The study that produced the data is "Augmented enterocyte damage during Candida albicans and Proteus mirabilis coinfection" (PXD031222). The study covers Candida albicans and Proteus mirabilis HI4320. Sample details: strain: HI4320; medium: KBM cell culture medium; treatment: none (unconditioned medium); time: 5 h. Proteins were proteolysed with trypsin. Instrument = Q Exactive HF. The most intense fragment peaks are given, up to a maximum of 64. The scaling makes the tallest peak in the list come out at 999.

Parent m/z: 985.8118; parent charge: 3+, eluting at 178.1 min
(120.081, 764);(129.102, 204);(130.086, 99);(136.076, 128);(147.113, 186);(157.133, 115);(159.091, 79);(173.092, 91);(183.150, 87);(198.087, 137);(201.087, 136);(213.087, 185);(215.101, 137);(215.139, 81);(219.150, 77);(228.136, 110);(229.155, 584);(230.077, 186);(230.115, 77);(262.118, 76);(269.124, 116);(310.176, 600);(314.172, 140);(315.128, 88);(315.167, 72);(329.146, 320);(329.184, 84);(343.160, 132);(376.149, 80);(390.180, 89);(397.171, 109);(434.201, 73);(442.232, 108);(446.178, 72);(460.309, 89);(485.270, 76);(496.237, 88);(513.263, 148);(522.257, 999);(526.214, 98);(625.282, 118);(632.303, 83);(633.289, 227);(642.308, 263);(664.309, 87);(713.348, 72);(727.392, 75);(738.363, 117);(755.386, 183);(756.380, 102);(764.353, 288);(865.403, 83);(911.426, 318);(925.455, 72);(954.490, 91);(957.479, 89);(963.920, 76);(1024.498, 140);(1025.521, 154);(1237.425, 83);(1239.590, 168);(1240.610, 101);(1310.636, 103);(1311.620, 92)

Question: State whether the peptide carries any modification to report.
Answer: Nope.

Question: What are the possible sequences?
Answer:
#1 VDNIAEIAQAGADMFVAGSAIFNQPDYK, 99%

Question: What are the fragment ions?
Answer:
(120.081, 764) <imm F>;(129.102, 204) <y1-H2O>;(130.086, 99) <y1-NH3>;(136.076, 128) <imm Y>;(147.113, 186) <y1>;(157.133, 115) <unknown>;(159.091, 79) <unknown>;(173.092, 91) <int AE-CO>;(183.150, 87) <unknown>;(198.087, 137) <unknown>;(201.087, 136) <int AE>;(213.087, 185) <int PD>;(215.101, 137) <b2>;(215.139, 81) <unknown>;(219.150, 77) <unknown>;(228.136, 110) <int NI>;(229.155, 584) <unknown>;(230.077, 186) <int DN>;(230.115, 77) <unknown>;(262.118, 76) <int FN>;(269.124, 116) <unknown>;(310.176, 600) <y2>;(314.172, 140) <int IAE>;(315.128, 88) <int AGAD>;(315.167, 72) <int VAGS>;(329.146, 320) <b3>;(329.184, 84) <int GSAI>;(343.160, 132) <int DNI>;(376.149, 80) <int PDY>;(390.180, 89) <int FNQ>;(397.171, 109) <unknown>;(434.201, 73) <unknown>;(442.232, 108) <b4>;(446.178, 72) <unknown>;(460.309, 89) <unknown>;(485.270, 76) <a5>;(496.237, 88) <b5-NH3>;(513.263, 148) <b5>;(522.257, 999) <y4>;(526.214, 98) <unknown>;(625.282, 118) <b6-NH3>;(632.303, 83) <y5-H2O>;(633.289, 227) <y5-NH3>;(642.308, 263) <b6>;(664.309, 87) <unknown>;(713.348, 72) <unknown>;(727.392, 75) <unknown>;(738.363, 117) <b7-NH3>;(755.386, 183) <b7>;(756.380, 102) <unknown>;(764.353, 288) <y6>;(865.403, 83) <unknown>;(911.426, 318) <y7>;(925.455, 72) <unknown>;(954.490, 91) <b9>;(957.479, 89) <unknown>;(963.920, 76) <unknown>;(1024.498, 140) <y8>;(1025.521, 154) <b10>;(1237.425, 83) <unknown>;(1239.590, 168) <y11>;(1240.610, 101) <unknown>;(1310.636, 103) <y12>;(1311.620, 92) <unknown>